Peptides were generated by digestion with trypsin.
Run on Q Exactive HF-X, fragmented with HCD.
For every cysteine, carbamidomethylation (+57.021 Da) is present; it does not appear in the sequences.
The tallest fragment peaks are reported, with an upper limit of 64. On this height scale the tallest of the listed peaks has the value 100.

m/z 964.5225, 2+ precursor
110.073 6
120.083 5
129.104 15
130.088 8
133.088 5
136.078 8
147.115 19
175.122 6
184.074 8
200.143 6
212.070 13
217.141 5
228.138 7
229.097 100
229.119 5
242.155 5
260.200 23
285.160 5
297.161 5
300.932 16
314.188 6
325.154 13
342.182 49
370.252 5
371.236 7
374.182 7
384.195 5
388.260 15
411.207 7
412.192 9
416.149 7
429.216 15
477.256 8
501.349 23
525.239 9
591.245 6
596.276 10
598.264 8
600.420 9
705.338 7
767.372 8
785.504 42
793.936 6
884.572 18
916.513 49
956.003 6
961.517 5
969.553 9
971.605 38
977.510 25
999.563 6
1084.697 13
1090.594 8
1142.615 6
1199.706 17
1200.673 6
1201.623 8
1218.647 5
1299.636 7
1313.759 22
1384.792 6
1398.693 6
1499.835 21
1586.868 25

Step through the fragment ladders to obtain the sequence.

The precursor is at m/z 964.5225, its charge is 2+, and its neutral mass is 1927.030 Da.

With water plus a proton (19.018) as the starting point, the y ladder from the C-terminus reads:
y1 147.115: +128.097 = K
y2 260.200: +113.085 = L/I
y3 388.260: +128.060 = Q
y4 501.349: +113.089 = L/I
y5 600.420: +99.071 = V
y7 785.504: +185.084 = maybe A + N, or G + Q; order not shown
y8 884.572: +99.068 = V
y9 971.605: +87.033 = S
y10 1084.697: +113.092 = L/I
y11 1199.706: +115.009 = D
y12 1313.759: +114.053 = N
y13 1384.792: +71.033 = A
y14 1499.835: +115.043 = perhaps D
y15 1586.868: +87.033 = S
The whole peptide (MH+) lies 341.17 above the last y ion, matching a stretch of undetermined residues

The b ladder begins at 1.007 (a proton) and is read from the N-terminus:
b2 229.097: +228.090 = maybe M + P, or N + N; order not shown
b3 342.182: +113.085 = L/I
b4 429.216: +87.034 = S

These steps get as far as <228.090>LS<115.043>ANDLSV<185.084>VLQLK, leaving the gaps open. Mass does not tell L from I, so L stands for either.

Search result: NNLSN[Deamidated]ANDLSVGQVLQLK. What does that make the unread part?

228.090: NN, 228.086 by calculation
115.043: N[Deamidated], 115.027 by calculation
185.084: GQ, 185.080 by calculation
The peptide's calculated mass is 1927.001 Da.

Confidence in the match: 0.99
Labelled peaks: 129.104 (y1-18) | 130.088 (y1-17) | 147.115 (y1) | 200.143 (internal NL-28) | 212.070 (b2-17) | 228.138 (internal NL) | 229.097 (b2) | 242.155 (internal LQ) | 260.200 (y2) | 285.160 (internal VGQ) | 314.188 (a3) | 325.154 (b3-17) | 342.182 (b3) | 370.252 (y3-18) | 371.236 (y3-17) | 388.260 (y3) | 411.207 (b4-18) | 412.192 (b4-17) | 416.149 (internal N[Deamidated]AND) | 429.216 (b4) | 501.349 (y4) | 598.264 (b6-17) | 600.420 (y5) | 785.504 (y7) | 793.936 (y15(2+)) | 884.572 (y8) | 956.003 (p-17(2+)) | 971.605 (y9) | 1084.697 (y10) | 1199.706 (y11) | 1313.759 (y12) | 1384.792 (y13) | 1499.835 (y14) | 1586.868 (y15)